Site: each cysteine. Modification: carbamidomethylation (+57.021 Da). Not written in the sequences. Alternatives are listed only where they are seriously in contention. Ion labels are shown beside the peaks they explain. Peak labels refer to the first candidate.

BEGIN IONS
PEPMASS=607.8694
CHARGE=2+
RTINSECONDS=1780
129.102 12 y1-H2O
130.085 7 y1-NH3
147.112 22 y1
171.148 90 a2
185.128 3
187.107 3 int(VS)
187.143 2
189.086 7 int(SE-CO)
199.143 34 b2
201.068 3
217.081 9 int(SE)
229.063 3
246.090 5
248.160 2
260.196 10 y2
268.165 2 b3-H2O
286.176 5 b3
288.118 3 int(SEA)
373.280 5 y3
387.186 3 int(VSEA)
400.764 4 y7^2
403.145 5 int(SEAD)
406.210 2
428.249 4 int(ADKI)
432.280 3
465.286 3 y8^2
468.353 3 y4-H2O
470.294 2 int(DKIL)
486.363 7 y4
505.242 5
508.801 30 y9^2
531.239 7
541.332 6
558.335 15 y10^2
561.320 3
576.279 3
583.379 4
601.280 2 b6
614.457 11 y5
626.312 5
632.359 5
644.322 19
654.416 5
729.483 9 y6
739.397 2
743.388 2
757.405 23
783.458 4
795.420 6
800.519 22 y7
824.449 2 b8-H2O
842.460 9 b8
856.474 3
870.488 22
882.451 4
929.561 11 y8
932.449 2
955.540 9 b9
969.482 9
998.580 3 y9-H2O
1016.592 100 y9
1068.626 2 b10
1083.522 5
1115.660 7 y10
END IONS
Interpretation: VVSEADKILIK
Reliability: almost certain
Alternatives: n/a
Modified residues: none; Molecular formula: C55H99N13O17; Calculated monoisotopic mass: 1213.7282 Da; Precursor error: -3.2 ppm; Matched intensity: 74%; Protein's organism: Flavobacterium johnsoniae; Precursor neutral mass: 1213.724 Da; Order not fixed by the main ion series: none
Likely interfering peptide: MNSSYAEALTK (2+), giving 246.090 [b2]; 248.160 [y2]; 432.280 [y4]; 561.320 [y5]; 632.359 [y6]; 795.420 [y7]; 882.451 [y8]; 969.482 [y9]; 1083.522 [y10]

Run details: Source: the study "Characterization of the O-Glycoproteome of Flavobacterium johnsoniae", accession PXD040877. The biological material was derived from Flavobacterium johnsoniae UW101. Cleaved with trypsin. Mass spectrometer: Orbitrap Fusion Lumos.